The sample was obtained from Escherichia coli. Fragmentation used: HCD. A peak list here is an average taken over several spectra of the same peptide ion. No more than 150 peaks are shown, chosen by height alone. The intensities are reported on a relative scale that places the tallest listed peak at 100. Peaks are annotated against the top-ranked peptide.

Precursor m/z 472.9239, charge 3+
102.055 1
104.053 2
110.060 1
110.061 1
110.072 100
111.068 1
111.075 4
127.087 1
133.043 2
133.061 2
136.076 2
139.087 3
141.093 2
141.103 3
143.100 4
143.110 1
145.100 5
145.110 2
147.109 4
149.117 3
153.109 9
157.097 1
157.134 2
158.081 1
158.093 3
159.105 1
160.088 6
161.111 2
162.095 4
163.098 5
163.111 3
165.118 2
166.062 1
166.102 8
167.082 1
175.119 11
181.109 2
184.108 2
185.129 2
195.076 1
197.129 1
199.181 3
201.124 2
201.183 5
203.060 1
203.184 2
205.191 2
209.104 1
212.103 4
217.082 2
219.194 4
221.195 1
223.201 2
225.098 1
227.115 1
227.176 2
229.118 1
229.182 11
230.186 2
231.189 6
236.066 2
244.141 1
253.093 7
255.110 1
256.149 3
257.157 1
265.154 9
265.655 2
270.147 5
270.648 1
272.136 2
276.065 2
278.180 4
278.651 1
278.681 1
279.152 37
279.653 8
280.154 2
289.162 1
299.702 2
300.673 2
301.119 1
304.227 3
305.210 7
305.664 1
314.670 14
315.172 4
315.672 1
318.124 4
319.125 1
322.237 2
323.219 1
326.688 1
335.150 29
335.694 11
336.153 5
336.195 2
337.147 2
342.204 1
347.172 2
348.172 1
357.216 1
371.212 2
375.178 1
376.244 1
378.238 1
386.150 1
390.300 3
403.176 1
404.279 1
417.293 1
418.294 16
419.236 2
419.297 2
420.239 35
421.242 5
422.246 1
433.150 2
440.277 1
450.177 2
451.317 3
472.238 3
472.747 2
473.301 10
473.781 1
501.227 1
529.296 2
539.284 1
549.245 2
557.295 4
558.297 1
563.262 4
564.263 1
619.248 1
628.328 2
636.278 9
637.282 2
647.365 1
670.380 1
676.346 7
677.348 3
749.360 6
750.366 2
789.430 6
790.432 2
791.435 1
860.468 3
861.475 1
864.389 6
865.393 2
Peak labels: 175.12 y1; 335.15 y2; 450.18 y3; 563.26 y4; 676.35 y5; 789.43 y6; 860.47 y7; 420.24 b1; 557.30 b2; 279.15 b2^2+; 628.33 b3; 314.67 b3^2+; 371.21 b4^2+; 158.09 y1-NH3; 318.12 y2-NH3; 433.15 y3-NH3; 217.08 y3-NH3^2+; 539.28 b2-H2O; 270.15 b2-H2O^2+; 305.66 b3-H2O^2+; 157.13 internal AL-CO; 181.11 internal HA-CO; 185.13 internal AL; 199.18 internal LL-CO; 201.12 internal ID-CO; 209.10 internal HA; 227.18 internal LL; 229.12 internal ID; 276.07 internal DC(+57.02); 342.20 internal LID; 110.07 immonium H; 133.04 immonium C(cam); 305.21 cleaved tag; 111.08 immonium H iso1; 270.65 b2-H2O^2+ iso1; 279.65 b2^2+ iso1; 280.15 b2^2+ iso2; 315.17 b3^2+ iso1; 315.67 b3^2+ iso2; 319.13 y2-NH3 iso1; 336.15 y2 iso1; 421.24 b1 iso1; 422.25 b1 iso2; 558.30 b2 iso1; 564.26 y4 iso1; 677.35 y5 iso1; 790.43 y6 iso1; 791.44 y6 iso2; 861.48 y7 iso1
Proposed peptide: (+304.21)-DHALLIDC(+57.02)R
Match probability: 0.99
Modified residues: an iTRAQ 8-plex tag on the N-terminus and carbamidomethylation on C8 | Chemical formula: C53[13C]7H101N18[15N]O18S | Intensity explained: 55% | Bonds covered: 8 of 8 | Residues whose order the peaks leave open: none